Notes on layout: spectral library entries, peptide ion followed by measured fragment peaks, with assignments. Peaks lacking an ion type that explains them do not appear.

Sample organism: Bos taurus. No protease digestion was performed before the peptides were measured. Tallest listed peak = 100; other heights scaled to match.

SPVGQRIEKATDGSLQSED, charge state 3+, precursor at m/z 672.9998
    101.0709 [6] (Imm-Q)
    102.0547 [8] (Imm-E)
    134.0445 [11] (y1+)
    157.0966 [7] (a2+)
    185.0915 [8] (b2+)
    189.0862 [11] (internal-TD-CO)
    199.0705 [5] (internal-TD-H2O)
    217.0812 [28] (internal-TD)
    242.1490 [3] (internal-LQ)
    245.0758 [24] (y2-H2O+)
    263.0860 [5] (y2+)
    284.1589 [5] (b3+)
    332.1077 [5] (y3-H2O+)
    350.1179 [11] (y3+)
    460.1669 [3] (y4-H2O+)
    533.8026 [3] (b10++)
    738.4183 [4] (b7+)
    850.4400 [3] (b8-NH3+)
    995.5586 [5] (b9+)
    1066.5879 [4] (b10+)
    1167.6422 [7] (b11+)
    1282.6641 [20] (b12+)
    1339.7015 [5] (b13+)
    1408.7135 [29] (b14-H2O+)
    1426.7222 [45] (b14+)
    1511.8129 [42] (a15+)
    1521.7917 [33] (b15-H2O+)
    1539.8062 [81] (b15+)
    1649.8477 [25] (b16-H2O+)
    1667.8640 [100] (b16+)
    1736.8894 [89] (b17-H2O+)
    1754.8983 [52] (b17+)
    1814.8796 [6] (y17-H2O+)
    1832.8937 [7] (y17+)
    1865.9240 [14] (b18-H2O+)
    1883.9392 [12] (b18+)
How sure: confident, 99%

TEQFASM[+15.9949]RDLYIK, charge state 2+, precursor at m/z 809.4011
    101.0707 [2] (Imm-Q)
    129.1019 [5] (y1-H2O+)
    130.0859 [2] (y1-NH3+)
    136.0754 [2] (Imm-Y)
    147.1123 [5] (y1+)
    203.1021 [2] (a2+)
    231.0966 [3] (b2+)
    260.1957 [5] (y2+)
    359.1547 [4] (b3+)
    423.2600 [2] (y3+)
    536.3418 [3] (y4+)
    977.5384 [2] (y8-CH4SO+)
    1018.4509 [2] (b9-CH4SO+)
    1041.5376 [3] (y8+)
    1048.5762 [3] (y9-CH4SO+)
    1082.4539 [5] (b9+)
    1112.5739 [2] (y9+)
    1131.5406 [2] (b10-CH4SO+)
    1167.5386 [4] (a10+)
    1195.5422 [4] (b10+)
    1259.6404 [4] (y10+)
    1294.6022 [5] (b11-CH4SO+)
    1323.6953 [5] (y11-CH4SO+)
    1330.6086 [3] (a11+)
    1358.6006 [14] (b11+)
    1370.6720 [1] (y11-NH3+)
    1387.7030 [7] (y11+)
    1407.6832 [3] (b12-CH4SO+)
    1443.6884 [1] (a12+)
    1471.6874 [6] (b12+)
    1617.7880 [100] (prec+)
How sure: confident, 99%

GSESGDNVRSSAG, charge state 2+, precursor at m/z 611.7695
    102.0547 [11] (Imm-E)
    145.0602 [9] (b2+)
    147.0758 [7] (y2+)
    189.0863 [3] (internal-SE-CO)
    199.0704 [6] (internal-SE-H2O)
    217.0812 [8] (internal-SE)
    256.0917 [22] (b3-H2O+)
    274.1024 [6] (b3+)
    343.1232 [4] (b4-H2O+)
    361.1333 [5] (b4+)
    477.2395 [19] (y5+)
    576.3089 [11] (y6+)
    690.3500 [21] (y7+)
    787.3661 [2] (y8-H2O+)
    805.3784 [23] (y8+)
    862.3978 [67] (y9+)
    902.3909 [4] (b9+)
    931.4183 [7] (y10-H2O+)
    949.4296 [100] (y10+)
    1058.4447 [7] (b11-H2O+)
    1060.4606 [7] (y11-H2O+)
    1076.4535 [4] (b11+)
    1078.4663 [13] (y11+)
    1129.4779 [5] (b12-H2O+)
    1147.4937 [6] (b12+)
How sure: confident, 99%